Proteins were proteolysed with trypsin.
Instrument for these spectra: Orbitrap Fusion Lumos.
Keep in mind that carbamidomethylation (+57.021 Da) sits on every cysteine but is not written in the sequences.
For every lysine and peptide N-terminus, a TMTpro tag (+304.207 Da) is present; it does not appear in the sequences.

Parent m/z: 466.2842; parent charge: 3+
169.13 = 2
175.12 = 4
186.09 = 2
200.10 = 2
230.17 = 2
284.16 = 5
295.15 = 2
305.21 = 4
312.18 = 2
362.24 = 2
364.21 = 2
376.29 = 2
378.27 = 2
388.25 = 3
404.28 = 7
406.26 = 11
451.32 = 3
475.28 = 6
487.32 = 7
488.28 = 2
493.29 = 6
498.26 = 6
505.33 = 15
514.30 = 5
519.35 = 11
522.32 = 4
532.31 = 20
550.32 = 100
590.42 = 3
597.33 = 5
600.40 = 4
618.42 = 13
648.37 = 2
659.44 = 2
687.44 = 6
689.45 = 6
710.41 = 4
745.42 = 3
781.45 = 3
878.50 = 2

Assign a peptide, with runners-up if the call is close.
TLPALVWHR - 99%

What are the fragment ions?
175.12 is y1, 312.18 is y2, 498.26 is y3, 597.33 is y4, 710.41 is y5, 781.45 is y6, 878.50 is y7, 406.26 is b1, 519.35 is b2, 687.44 is b4, 295.15 is y2-NH3, 378.27 is a1, 659.44 is a4, 305.21 is tag ion

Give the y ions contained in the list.
y1, y2, y3, y4, y5, y6 and y7.

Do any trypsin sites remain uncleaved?
There are none.

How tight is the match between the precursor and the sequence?
Theoretical m/z 466.2843; mass error -0.3 ppm.